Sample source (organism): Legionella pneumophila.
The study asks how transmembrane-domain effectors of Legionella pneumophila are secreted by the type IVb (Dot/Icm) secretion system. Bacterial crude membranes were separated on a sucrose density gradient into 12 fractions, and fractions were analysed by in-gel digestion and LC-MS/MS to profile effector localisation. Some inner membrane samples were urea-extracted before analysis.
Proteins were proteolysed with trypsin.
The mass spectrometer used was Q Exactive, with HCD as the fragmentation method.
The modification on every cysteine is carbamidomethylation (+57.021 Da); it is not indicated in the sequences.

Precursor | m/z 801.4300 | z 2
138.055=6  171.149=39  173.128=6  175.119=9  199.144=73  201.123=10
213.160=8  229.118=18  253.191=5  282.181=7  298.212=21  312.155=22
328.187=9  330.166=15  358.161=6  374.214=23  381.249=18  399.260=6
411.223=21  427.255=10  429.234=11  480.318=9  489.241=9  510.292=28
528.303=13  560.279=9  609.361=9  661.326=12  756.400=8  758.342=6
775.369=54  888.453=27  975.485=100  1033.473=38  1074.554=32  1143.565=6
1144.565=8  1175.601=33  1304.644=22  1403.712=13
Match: VVVETVSINTADQAR
Confidence in the match: 0.99
Mods: none
Calculated mass: 1600.8420 Da
Precursor error: +2.1 ppm
Cleavages seen: 12 of 14
From protein: Lpg2628 family Dot/Icm T4SS effector (JBJ86_00625, A0AAN5SZQ9)
Taxon: Legionella pneumophila
Measured neutral mass: 1600.845 Da
Peak annotations:
171.149	a2
173.128	internal-TV-28
175.119	y1
199.144	b2
201.123	internal-TV
229.118	internal-VE
298.212	b3
312.155	internal-VET-18
328.187	internal-VVE
330.166	internal-VET
374.214	y3
399.260	a4
427.255	b4
429.234	internal-VVET
489.241	y4
510.292	b5-18
528.303	b5
560.279	y5
609.361	b6-18
661.326	y6
758.342	y7-17
775.369	y7
888.453	y8
975.485	y9
1074.554	y10
1175.601	y11
1304.644	y12
1403.712	y13